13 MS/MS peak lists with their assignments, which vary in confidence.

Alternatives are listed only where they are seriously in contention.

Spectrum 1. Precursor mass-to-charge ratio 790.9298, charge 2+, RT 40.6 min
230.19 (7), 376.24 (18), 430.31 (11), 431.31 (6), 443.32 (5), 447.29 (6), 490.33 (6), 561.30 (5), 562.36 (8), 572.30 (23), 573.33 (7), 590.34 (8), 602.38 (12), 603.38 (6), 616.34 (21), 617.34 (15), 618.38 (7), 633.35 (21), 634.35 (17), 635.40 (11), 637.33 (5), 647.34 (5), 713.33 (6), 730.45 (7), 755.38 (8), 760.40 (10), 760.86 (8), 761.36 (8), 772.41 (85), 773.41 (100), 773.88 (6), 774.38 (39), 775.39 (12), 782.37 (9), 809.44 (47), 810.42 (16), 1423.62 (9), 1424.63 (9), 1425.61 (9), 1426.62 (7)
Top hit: (tmt)-GQNQDYRGGK(tmt)
Probability correct: 90%
Modified residues: a TMT 6/10/11-plex tag on the N-terminus and a TMT 6/10/11-plex tag on K10
Calculated mass: 1579.8472 Da
Mass error: -1.4 ppm
Order not shown by the fragments: G1-D5, Y6-R7
Peak assignments:
230.19 7 n/a
376.24 18 y1
430.31 11 n/a
431.31 6 n/a
443.32 5 n/a
447.29 6 n/a
490.33 6 y3
561.30 5 n/a
562.36 8 n/a
572.30 23 n/a
573.33 7 n/a
590.34 8 n/a
602.38 12 n/a
603.38 6 n/a
616.34 21 n/a
617.34 15 n/a
618.38 7 n/a
633.35 21 n/a
634.35 17 n/a
635.40 11 n/a
637.33 5 n/a
647.34 5 n/a
713.33 6 n/a
730.45 7 n/a
755.38 8 b5-NH3
760.40 10 n/a
760.86 8 n/a
761.36 8 n/a
772.41 85 b5
773.41 100 n/a
773.88 6 n/a
774.38 39 n/a
775.39 12 n/a
782.37 9 n/a
809.44 47 y5
810.42 16 y5 isotope
1423.62 9 n/a
1424.63 9 n/a
1425.61 9 n/a
1426.62 7 n/a

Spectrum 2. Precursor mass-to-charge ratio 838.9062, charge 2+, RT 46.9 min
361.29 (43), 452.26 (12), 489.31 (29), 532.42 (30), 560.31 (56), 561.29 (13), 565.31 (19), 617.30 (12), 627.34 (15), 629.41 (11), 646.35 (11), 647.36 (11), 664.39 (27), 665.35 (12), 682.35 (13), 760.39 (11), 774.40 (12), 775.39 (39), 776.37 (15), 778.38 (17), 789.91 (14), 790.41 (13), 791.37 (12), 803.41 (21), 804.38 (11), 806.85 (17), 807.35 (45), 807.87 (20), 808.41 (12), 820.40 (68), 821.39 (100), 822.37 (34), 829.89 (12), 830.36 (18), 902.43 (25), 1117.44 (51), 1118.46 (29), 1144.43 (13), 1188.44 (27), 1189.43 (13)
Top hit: (tmt)-QSDSQPNSDNLSR
Probability correct: 90%
Modified residues: a TMT 6/10/11-plex tag on the N-terminus
Calculated mass: 1675.7964 Da
Mass error: +0.8 ppm
Order not shown by the fragments: Q1-D3, P6-D9, N10-R13
Peak assignments:
361.29 43 n/a
452.26 12 n/a
489.31 29 y4
532.42 30 a3
560.31 56 b3
561.29 13 b3 isotope
565.31 19 n/a
617.30 12 n/a
627.34 15 n/a
629.41 11 b4-H2O
646.35 11 n/a
647.36 11 b4
664.39 27 n/a
665.35 12 n/a
682.35 13 n/a
760.39 11 n/a
774.40 12 n/a
775.39 39 b5
776.37 15 b5 isotope
778.38 17 n/a
789.91 14 n/a
790.41 13 n/a
791.37 12 n/a
803.41 21 n/a
804.38 11 n/a
806.85 17 n/a
807.35 45 n/a
807.87 20 n/a
808.41 12 n/a
820.40 68 n/a
821.39 100 n/a
822.37 34 n/a
829.89 12 prec-H2O++
830.36 18 n/a
902.43 25 y8
1117.44 51 y10
1118.46 29 y10 isotope
1144.43 13 n/a
1188.44 27 b9
1189.43 13 b9 isotope

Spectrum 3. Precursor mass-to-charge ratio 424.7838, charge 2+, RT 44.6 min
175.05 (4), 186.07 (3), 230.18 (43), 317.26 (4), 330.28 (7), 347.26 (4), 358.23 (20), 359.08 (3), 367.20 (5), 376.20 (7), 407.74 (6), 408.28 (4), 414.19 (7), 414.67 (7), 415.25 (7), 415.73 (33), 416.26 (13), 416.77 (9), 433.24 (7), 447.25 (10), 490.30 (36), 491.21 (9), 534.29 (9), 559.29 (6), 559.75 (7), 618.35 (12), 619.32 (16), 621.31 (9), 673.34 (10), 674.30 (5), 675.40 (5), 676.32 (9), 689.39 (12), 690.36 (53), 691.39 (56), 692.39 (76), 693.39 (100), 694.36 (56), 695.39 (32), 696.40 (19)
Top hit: unassigned

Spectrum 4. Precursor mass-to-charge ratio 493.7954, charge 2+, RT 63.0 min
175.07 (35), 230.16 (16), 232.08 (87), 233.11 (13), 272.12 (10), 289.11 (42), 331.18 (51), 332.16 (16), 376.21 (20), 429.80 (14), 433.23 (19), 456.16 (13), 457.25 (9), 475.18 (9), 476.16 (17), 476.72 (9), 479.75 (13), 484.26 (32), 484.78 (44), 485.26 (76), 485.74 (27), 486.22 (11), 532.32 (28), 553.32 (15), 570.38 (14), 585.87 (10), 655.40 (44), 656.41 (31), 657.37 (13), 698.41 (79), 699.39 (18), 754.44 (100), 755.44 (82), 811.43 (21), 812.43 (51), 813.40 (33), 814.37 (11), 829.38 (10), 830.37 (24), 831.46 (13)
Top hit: unidentified

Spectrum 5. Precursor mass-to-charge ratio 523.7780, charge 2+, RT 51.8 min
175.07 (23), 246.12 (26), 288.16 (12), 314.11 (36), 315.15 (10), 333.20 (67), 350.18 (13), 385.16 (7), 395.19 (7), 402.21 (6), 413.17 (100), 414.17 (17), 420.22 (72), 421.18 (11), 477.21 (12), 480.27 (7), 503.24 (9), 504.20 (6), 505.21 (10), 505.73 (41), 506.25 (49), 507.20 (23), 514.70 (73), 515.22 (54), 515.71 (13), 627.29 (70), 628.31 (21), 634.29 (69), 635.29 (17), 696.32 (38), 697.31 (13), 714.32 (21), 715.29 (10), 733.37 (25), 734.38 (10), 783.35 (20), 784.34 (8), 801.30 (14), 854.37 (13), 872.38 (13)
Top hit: no peptide assigned

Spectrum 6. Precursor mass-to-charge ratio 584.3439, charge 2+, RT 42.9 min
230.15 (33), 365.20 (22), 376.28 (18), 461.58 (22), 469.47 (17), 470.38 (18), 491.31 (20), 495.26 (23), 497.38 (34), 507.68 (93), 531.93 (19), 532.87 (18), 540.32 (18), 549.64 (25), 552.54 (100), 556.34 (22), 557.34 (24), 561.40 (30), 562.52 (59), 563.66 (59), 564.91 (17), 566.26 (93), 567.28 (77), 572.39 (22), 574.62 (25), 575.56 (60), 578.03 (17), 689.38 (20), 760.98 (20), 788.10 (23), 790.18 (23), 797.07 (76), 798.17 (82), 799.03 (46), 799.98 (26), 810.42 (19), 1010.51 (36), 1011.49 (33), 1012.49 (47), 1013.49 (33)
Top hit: (tmt)-GAHVTINAR
Probability correct: 65%
Peak assignments:
230.15 33 n/a
365.20 22 n/a
376.28 18 n/a
461.58 22 n/a
469.47 17 n/a
470.38 18 n/a
491.31 20 n/a
495.26 23 b3
497.38 34 b8++
507.68 93 n/a
531.93 19 n/a
532.87 18 n/a
540.32 18 n/a
549.64 25 n/a
552.54 100 n/a
556.34 22 y5-H2O
557.34 24 y5-NH3
561.40 30 n/a
562.52 59 n/a
563.66 59 n/a
564.91 17 n/a
566.26 93 n/a
567.28 77 n/a
572.39 22 n/a
574.62 25 n/a
575.56 60 prec-H2O++
578.03 17 n/a
689.38 20 n/a
760.98 20 n/a
788.10 23 n/a
790.18 23 n/a
797.07 76 n/a
798.17 82 n/a
799.03 46 n/a
799.98 26 n/a
810.42 19 y7
1010.51 36 n/a
1011.49 33 n/a
1012.49 47 n/a
1013.49 33 n/a

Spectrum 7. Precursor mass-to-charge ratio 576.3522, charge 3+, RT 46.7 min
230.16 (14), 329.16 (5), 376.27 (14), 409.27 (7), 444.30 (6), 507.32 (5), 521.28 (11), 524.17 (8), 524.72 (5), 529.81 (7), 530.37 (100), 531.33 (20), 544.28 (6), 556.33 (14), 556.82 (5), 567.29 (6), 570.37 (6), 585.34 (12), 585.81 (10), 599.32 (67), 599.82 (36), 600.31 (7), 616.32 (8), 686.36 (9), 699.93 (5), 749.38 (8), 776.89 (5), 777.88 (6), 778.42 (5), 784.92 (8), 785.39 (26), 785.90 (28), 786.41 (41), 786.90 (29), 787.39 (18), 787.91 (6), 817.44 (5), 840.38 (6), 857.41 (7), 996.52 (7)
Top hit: (tmt)-VQEK(tmt)PRREAR
Probability correct: 40%
Peak assignments:
230.16 14 y5+++
329.16 5 b1
376.27 14 n/a
409.27 7 n/a
444.30 6 n/a
507.32 5 n/a
521.28 11 b5++
524.17 8 n/a
524.72 5 n/a
529.81 7 n/a
530.37 100 n/a
531.33 20 n/a
544.28 6 n/a
556.33 14 n/a
556.82 5 n/a
567.29 6 n/a
570.37 6 n/a
585.34 12 n/a
585.81 10 n/a
599.32 67 b6++
599.82 36 n/a
600.31 7 n/a
616.32 8 n/a
686.36 9 n/a
699.93 5 y9++
749.38 8 n/a
776.89 5 b9++
777.88 6 n/a
778.42 5 n/a
784.92 8 n/a
785.39 26 n/a
785.90 28 n/a
786.41 41 n/a
786.90 29 n/a
787.39 18 n/a
787.91 6 n/a
817.44 5 n/a
840.38 6 n/a
857.41 7 n/a
996.52 7 n/a

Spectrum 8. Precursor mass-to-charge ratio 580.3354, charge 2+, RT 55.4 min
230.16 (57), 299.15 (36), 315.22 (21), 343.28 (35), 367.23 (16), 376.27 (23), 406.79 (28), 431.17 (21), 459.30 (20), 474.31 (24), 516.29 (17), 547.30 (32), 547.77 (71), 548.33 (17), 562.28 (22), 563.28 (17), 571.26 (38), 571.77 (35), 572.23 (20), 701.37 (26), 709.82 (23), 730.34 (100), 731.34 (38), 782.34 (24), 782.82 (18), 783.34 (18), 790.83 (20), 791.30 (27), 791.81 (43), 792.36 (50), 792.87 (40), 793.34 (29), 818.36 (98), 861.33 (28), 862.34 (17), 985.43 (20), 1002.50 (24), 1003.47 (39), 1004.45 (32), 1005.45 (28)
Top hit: (tmt)-NDILVSGGR
Probability correct: 25%
Next best: (tmt)-TQLEINGR (20%)
Peak assignments under the best match:
230.16 57 n/a
299.15 36 n/a
315.22 21 n/a
343.28 35 n/a
367.23 16 n/a
376.27 23 y4
406.79 28 n/a
431.17 21 a2
459.30 20 b2
474.31 24 n/a
516.29 17 n/a
547.30 32 n/a
547.77 71 n/a
548.33 17 n/a
562.28 22 n/a
563.28 17 n/a
571.26 38 prec-H2O++
571.77 35 n/a
572.23 20 n/a
701.37 26 y7
709.82 23 n/a
730.34 100 n/a
731.34 38 n/a
782.34 24 n/a
782.82 18 n/a
783.34 18 n/a
790.83 20 n/a
791.30 27 n/a
791.81 43 n/a
792.36 50 n/a
792.87 40 n/a
793.34 29 n/a
818.36 98 n/a
861.33 28 n/a
862.34 17 n/a
985.43 20 b8
1002.50 24 n/a
1003.47 39 n/a
1004.45 32 n/a
1005.45 28 n/a

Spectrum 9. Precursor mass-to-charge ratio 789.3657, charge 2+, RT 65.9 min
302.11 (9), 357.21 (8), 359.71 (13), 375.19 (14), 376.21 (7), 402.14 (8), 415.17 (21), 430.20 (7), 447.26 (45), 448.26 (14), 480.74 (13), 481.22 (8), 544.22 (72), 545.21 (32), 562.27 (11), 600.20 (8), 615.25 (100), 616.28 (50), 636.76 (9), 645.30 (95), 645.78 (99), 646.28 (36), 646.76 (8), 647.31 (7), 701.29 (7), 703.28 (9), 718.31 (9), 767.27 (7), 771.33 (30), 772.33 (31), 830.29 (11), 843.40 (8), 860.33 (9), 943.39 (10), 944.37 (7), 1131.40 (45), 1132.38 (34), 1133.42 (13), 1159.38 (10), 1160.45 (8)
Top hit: (ac)-MDLSELERDNTGR
Probability correct: 95%
Modified residues: acetylation on the N-terminus
Calculated mass: 1576.7151 Da
Mass error: +1.1 ppm
Order not shown by the fragments: M1-D2, S4-E5, L6-E7, N10-R13
Peak assignments:
302.11 9 n/a
357.21 8 n/a
359.71 13 y6++
375.19 14 n/a
376.21 7 n/a
402.14 8 b3
415.17 21 y7-H2O++
430.20 7 y4-NH3
447.26 45 y4
448.26 14 y4 isotope
480.74 13 y8++
481.22 8 n/a
544.22 72 n/a
545.21 32 n/a
562.27 11 y5
600.20 8 b5-H2O
615.25 100 n/a
616.28 50 n/a
636.76 9 n/a
645.30 95 n/a
645.78 99 y11++
646.28 36 n/a
646.76 8 n/a
647.31 7 n/a
701.29 7 y6-NH3
703.28 9 a6 or y12++
718.31 9 y6
767.27 7 n/a
771.33 30 n/a
772.33 31 n/a
830.29 11 y7-NH3
843.40 8 b7-NH3
860.33 9 b7
943.39 10 y8-NH3
944.37 7 y8-NH3 isotope
1131.40 45 b9
1132.38 34 b9 isotope
1133.42 13 n/a
1159.38 10 y10-NH3
1160.45 8 y10-NH3 isotope

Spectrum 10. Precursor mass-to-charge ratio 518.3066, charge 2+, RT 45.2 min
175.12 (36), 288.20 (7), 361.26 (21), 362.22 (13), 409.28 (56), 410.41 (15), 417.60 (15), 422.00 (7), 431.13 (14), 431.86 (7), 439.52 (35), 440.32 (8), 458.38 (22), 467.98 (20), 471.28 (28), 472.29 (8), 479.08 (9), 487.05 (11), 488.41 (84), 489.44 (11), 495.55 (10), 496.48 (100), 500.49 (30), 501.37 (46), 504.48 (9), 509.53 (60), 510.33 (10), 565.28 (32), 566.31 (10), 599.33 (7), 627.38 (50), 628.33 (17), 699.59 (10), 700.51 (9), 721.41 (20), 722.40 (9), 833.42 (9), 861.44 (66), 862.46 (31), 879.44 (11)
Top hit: unknown

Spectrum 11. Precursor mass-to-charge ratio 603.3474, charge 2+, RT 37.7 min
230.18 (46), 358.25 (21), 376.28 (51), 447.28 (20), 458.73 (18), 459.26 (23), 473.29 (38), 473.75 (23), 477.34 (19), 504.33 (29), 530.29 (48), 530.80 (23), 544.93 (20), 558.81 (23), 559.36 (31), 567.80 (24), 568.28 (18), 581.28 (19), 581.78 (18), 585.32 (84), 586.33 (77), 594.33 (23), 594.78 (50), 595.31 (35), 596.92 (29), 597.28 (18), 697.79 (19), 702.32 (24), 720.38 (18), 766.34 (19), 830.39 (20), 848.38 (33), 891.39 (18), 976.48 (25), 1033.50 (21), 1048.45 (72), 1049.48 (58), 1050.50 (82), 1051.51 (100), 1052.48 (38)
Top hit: (tmt)-GAQSEQK(tmt)
Probability correct: 60%
Next best: (tmt)-QGDTQAK(tmt) (10%)
Peak assignments under the best match:
230.18 46 n/a
358.25 21 b2
376.28 51 y1
447.28 20 n/a
458.73 18 n/a
459.26 23 n/a
473.29 38 n/a
473.75 23 n/a
477.34 19 n/a
504.33 29 y2
530.29 48 n/a
530.80 23 n/a
544.93 20 n/a
558.81 23 n/a
559.36 31 n/a
567.80 24 n/a
568.28 18 n/a
581.28 19 n/a
581.78 18 n/a
585.32 84 n/a
586.33 77 n/a
594.33 23 prec-H2O++
594.78 50 n/a
595.31 35 prec-NH3++
596.92 29 n/a
597.28 18 n/a
697.79 19 n/a
702.32 24 b5
720.38 18 y4
766.34 19 n/a
830.39 20 b6
848.38 33 y5
891.39 18 n/a
976.48 25 n/a
1033.50 21 n/a
1048.45 72 n/a
1049.48 58 n/a
1050.50 82 n/a
1051.51 100 n/a
1052.48 38 n/a

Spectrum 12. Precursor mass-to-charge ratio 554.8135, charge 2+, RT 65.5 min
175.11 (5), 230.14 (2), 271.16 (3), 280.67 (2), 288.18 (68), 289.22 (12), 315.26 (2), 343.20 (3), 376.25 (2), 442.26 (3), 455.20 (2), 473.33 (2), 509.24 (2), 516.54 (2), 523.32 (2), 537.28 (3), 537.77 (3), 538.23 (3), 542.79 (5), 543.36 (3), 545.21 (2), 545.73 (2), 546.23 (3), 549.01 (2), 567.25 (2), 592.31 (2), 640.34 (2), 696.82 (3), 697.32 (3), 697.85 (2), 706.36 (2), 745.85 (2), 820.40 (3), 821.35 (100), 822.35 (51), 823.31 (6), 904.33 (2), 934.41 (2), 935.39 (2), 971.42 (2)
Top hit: (tmt)-LAEYDLR
Probability correct: 30%
Next best: (tmt)-SFLEDIR (25%)
Peak assignments under the best match:
175.11 5 y1
230.14 2 n/a
271.16 3 y2-NH3
280.67 2 n/a
288.18 68 y2
289.22 12 n/a
315.26 2 a1
343.20 3 b1
376.25 2 n/a
442.26 3 n/a
455.20 2 n/a
473.33 2 n/a
509.24 2 n/a
516.54 2 n/a
523.32 2 n/a
537.28 3 n/a
537.77 3 n/a
538.23 3 n/a
542.79 5 n/a
543.36 3 b3
545.21 2 n/a
545.73 2 prec-H2O++
546.23 3 n/a
549.01 2 n/a
567.25 2 n/a
592.31 2 n/a
640.34 2 n/a
696.82 3 n/a
697.32 3 n/a
697.85 2 n/a
706.36 2 b4
745.85 2 n/a
820.40 3 n/a
821.35 100 b5
822.35 51 b5 isotope
823.31 6 n/a
904.33 2 n/a
934.41 2 b6
935.39 2 n/a
971.42 2 n/a

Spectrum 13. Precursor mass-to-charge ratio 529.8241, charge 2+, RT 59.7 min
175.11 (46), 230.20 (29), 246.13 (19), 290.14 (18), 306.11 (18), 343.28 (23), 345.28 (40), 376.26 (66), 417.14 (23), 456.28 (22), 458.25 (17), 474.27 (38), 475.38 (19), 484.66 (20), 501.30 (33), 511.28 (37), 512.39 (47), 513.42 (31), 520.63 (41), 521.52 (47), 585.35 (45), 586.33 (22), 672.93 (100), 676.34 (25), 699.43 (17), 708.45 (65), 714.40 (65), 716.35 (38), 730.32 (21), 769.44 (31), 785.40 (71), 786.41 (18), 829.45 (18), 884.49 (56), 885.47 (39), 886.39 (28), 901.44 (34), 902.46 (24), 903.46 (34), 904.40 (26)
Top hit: (tmt)-LLEEAVR
Probability correct: 85%
Modified residues: a TMT 6/10/11-plex tag on the N-terminus
Calculated mass: 1057.6334 Da
Mass error: +0.2 ppm
Order not shown by the fragments: none
Peak assignments:
175.11 46 y1
230.20 29 n/a
246.13 19 n/a
290.14 18 n/a
306.11 18 n/a
343.28 23 b1
345.28 40 y3
376.26 66 n/a
417.14 23 n/a
456.28 22 b2
458.25 17 n/a
474.27 38 y4
475.38 19 n/a
484.66 20 n/a
501.30 33 n/a
511.28 37 n/a
512.39 47 n/a
513.42 31 n/a
520.63 41 prec-H2O++
521.52 47 n/a
585.35 45 b3
586.33 22 b3 isotope
672.93 100 n/a
676.34 25 n/a
699.43 17 y6-NH3
708.45 65 n/a
714.40 65 b4
716.35 38 y6
730.32 21 n/a
769.44 31 n/a
785.40 71 b5
786.41 18 b5 isotope
829.45 18 n/a
884.49 56 b6
885.47 39 b6 isotope
886.39 28 n/a
901.44 34 n/a
902.46 24 n/a
903.46 34 n/a
904.40 26 n/a

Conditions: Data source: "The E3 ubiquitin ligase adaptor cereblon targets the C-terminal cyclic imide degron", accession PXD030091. The study covers Homo sapiens and Bos taurus. The study maps C-terminal cyclic imide post-translational modifications in proteins and tests whether the E3 ligase adaptor cereblon recognises them as degrons. Proteomes of tissues (red blood cells, bovine lens) and human cell lines were profiled by TMT-labelled quantitative proteomics to see how cereblon regulates these modifications globally. The sample: strain: HEK293T; material: cells. Digestion was done with trypsin. The fragmentation method was CID, and the measurements were made on Orbitrap Fusion Lumos. Low-resolution MS/MS; allow 0.5 m/z on fragment masses.